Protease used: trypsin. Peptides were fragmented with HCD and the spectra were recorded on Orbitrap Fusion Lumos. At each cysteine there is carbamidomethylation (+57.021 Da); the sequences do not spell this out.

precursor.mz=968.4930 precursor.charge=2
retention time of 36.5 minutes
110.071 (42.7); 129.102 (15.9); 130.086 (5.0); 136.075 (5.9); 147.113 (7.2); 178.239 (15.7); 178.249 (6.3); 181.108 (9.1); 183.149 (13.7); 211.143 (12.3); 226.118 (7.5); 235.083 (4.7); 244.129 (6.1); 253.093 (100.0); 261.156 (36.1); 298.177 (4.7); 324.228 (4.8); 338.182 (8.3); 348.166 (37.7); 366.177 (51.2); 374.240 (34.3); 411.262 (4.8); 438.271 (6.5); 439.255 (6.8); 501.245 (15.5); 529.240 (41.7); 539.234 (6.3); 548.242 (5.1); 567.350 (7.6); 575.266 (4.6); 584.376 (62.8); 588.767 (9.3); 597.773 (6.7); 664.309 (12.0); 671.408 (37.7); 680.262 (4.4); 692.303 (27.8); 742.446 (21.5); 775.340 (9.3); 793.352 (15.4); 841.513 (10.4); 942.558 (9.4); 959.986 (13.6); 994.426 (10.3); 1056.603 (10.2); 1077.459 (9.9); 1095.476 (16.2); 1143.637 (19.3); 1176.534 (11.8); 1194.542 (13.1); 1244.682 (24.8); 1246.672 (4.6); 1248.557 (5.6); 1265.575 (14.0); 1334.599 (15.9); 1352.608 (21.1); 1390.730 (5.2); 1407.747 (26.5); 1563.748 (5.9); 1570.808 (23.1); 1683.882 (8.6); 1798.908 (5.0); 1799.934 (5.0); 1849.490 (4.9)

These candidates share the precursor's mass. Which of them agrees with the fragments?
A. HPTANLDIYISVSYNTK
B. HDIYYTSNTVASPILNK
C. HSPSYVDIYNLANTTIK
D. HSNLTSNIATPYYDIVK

HDIYYTSNTVASPILNK, choice B. Totals of matched b and y ions: 2 for A, 27 for B, 4 for C and 2 for D.

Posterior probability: 0.99
Fragment matches: 253.093 = b2, 584.376 = y5, 366.177 = b3, 110.071 = Imm-H, 529.240 = b4, 348.166 = b3-H2O, 671.408 = y6, 261.156 = y2, 374.240 = y3, 692.303 = b5, 1407.747 = y13, 1244.682 = y12, 1570.808 = y14, 742.446 = y7, 1352.608 = b12, 1143.637 = y11, 1095.476 = b9, 129.102 = y1-H2O, 1334.599 = b12-H2O, 501.245 = a4, 793.352 = b6, 1265.575 = b11, 183.149 = internal PI-CO, 959.986 = prec-NH3++, 1194.542 = b10, 211.143 = internal PI, 664.309 = a5, 1176.534 = b10-H2O, 841.513 = y8, 994.426 = b8, 1056.603 = y10, 1077.459 = b9-H2O, 942.558 = y9, 775.340 = b6-H2O, 588.767 = b10-H2O++, 1683.882 = y15, 338.182 = a3, 567.350 = y5-NH3, 147.113 = y1, 597.773 = b10++, 438.271 = internal PILN, 539.234 = b9-H2O++, 244.129 = y2-NH3, 136.075 = Imm-Y, 1248.557 = b11-NH3, 1390.730 = y13-NH3, 548.242 = b9++, 1798.908 = y16, 130.086 = y1-NH3, 411.262 = internal SPIL, 324.228 = internal PIL, 298.177 = internal SPI, 235.083 = b2-H2O